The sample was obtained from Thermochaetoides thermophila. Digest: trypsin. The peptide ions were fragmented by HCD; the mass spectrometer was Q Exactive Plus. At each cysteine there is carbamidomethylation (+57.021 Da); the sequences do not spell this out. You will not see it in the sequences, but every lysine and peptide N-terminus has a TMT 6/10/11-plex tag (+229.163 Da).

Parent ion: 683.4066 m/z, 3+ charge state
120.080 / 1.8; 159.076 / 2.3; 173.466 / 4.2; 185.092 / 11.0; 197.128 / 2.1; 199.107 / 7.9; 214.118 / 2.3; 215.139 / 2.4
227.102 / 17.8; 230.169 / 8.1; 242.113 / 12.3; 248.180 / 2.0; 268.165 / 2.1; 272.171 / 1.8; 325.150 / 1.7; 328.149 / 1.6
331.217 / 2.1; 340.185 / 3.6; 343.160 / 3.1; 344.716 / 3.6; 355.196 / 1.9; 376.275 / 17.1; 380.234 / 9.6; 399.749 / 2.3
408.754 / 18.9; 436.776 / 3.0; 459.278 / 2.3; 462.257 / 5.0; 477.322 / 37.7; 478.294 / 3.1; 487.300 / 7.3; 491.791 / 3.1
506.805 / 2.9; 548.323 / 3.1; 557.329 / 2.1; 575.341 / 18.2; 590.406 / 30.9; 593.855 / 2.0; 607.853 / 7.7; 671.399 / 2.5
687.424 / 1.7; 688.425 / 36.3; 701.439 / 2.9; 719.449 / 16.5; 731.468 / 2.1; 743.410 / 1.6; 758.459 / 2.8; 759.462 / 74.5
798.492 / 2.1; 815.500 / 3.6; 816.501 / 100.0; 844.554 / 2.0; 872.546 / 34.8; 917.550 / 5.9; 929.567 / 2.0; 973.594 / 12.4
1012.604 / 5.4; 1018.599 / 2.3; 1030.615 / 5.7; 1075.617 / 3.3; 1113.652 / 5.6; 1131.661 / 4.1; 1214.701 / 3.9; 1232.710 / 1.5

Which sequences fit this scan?
TMLLALTGTTPEITK
Assignment confidence: 0.99
Alternative assignments: none

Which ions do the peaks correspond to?
internal TG at 159.076, internal LT-H2O at 197.128, internal TP at 199.107, internal LT at 215.139, internal PE at 227.102, cleaved tag at 230.169, internal TPE at 328.149, b1 at 331.217, internal PEI at 340.185, y1 at 376.275, y5-H2O^2+ at 399.749, y5^2+ at 408.754, y6^2+ at 459.278, b2 at 462.257, y2 at 477.322, b3-H2O at 557.329, b3 at 575.341, y3 at 590.406, b4 at 688.425, y4-H2O at 701.439, y4 at 719.449, a5 at 731.468, b5 at 759.462, y5-H2O at 798.492, y5 at 816.501, a6 at 844.554, b6 at 872.546, y6 at 917.550, b7 at 973.594, b8-H2O at 1012.604, y7 at 1018.599, b8 at 1030.615, y8 at 1075.617, b9-H2O at 1113.652, b9 at 1131.661, b10-H2O at 1214.701, b10 at 1232.710

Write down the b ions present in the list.
b1, b2, b3, b4, b5, b6, b7, b8, b9 and b10.

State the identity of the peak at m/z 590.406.
Assignment for m/z 590.406: y3, i.e. the last 3 residues (ITK), charge 1+.